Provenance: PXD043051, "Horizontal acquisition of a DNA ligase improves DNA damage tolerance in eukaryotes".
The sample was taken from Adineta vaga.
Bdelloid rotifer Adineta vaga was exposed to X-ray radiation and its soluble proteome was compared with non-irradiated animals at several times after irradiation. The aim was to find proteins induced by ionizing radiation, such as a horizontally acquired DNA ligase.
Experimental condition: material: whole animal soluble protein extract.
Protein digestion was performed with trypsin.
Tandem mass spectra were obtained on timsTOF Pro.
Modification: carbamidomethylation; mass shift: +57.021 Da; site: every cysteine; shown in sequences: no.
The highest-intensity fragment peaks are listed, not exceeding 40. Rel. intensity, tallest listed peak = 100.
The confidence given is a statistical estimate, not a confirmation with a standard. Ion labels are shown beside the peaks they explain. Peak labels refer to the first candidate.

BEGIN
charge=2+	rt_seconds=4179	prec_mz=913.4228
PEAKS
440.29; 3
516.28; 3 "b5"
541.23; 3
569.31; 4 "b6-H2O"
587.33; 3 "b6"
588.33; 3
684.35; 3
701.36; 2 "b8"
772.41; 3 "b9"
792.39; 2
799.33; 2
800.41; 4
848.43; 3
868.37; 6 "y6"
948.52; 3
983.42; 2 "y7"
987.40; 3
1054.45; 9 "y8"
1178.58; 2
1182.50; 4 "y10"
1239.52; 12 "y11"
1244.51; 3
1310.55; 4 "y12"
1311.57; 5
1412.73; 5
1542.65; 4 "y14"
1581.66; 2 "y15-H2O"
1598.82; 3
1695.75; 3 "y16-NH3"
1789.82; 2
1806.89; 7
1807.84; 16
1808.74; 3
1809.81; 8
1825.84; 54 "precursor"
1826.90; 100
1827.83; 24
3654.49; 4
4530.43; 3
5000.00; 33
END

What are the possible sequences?
LLGTMAGGAADCAFWER
Confidence in the match: 0.99

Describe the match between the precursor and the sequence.
Theoretical m/z = 913.4216, thus error = +1.3 ppm.